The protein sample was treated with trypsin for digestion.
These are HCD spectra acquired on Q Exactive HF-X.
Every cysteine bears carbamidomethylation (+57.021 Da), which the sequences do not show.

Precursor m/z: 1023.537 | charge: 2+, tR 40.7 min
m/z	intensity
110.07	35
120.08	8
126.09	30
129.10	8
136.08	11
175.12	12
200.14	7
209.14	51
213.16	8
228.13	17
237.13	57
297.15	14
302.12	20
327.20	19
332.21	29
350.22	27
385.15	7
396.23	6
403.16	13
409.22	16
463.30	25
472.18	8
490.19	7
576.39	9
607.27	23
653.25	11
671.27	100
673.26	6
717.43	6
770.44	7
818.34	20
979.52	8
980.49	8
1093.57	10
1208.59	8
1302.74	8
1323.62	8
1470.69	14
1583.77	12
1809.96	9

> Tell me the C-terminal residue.
R, arginine.

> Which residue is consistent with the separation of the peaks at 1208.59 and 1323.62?
Gap of 115.03 observed, consistent with residue mass 115.03 for aspartate (D).

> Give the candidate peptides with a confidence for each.
#1 HVLIIFDDLSK(+42.01)QADAYR, probability 0.99

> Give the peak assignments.
b(2): 237.13
a(2): 209.14
H immonium: 110.07
K(ac)-NH3 immonium: 126.09
b(3)-H2O: 332.21
b(3): 350.22
b(4): 463.30
y(3): 409.22
y(12): 1470.69
y(13): 1583.77
y(1): 175.12
Y immonium: 136.08
y(9): 1093.57
b(5): 576.39
y(15): 1809.96
y(8): 980.49
internal VL: 213.16
y(11): 1323.62
y(10): 1208.59
F immonium: 120.08

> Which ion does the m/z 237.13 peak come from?
The annotation at m/z 237.13 is b(2), which stands for the first 2 residues (HV), charge 1+.

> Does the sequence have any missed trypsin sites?
No missed cleavages.